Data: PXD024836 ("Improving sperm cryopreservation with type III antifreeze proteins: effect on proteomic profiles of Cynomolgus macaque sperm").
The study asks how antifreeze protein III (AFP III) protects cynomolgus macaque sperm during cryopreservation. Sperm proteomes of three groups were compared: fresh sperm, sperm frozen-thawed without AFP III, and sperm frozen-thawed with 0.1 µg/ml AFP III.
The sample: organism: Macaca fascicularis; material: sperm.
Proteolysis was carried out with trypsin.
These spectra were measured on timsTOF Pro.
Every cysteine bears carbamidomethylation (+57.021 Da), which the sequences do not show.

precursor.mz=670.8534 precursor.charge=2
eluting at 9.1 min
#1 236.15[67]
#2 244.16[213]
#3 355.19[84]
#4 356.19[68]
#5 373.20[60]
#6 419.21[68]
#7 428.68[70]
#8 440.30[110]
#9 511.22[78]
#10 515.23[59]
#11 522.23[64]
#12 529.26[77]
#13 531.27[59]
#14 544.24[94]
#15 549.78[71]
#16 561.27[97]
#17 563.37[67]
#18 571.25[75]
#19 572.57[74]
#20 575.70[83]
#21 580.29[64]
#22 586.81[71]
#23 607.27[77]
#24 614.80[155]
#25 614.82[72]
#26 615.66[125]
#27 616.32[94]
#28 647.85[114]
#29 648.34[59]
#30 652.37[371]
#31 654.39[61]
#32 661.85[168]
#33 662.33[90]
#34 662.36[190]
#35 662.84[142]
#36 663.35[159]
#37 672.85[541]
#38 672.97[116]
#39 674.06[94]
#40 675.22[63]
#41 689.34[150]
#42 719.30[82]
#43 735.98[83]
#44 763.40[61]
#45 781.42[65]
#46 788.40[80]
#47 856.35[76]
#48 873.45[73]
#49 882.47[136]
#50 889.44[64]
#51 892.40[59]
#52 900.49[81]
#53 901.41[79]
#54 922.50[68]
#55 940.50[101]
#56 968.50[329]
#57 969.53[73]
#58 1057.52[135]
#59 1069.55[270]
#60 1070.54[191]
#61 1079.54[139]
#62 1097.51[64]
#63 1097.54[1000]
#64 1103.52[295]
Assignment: LGIRPDQTSEPK
Match probability: 0.70
Other candidates: n/a
Fragment matches: 244.16 (y2), 355.19 (y3-18), 356.19 (y3-17), 373.20 (y3), 440.30 (b4), 529.26 (y9^2), 561.27 (y5), 652.37 (b6), 661.85 (p-18^2), 662.33 (p-17^2), 662.36 (p-18^2+i), 689.34 (y6), 763.40 (b7-17), 901.41 (y8), 968.50 (b9), 1057.52 (y9), 1069.55 (a10), 1079.54 (b10-18), 1097.54 (b10)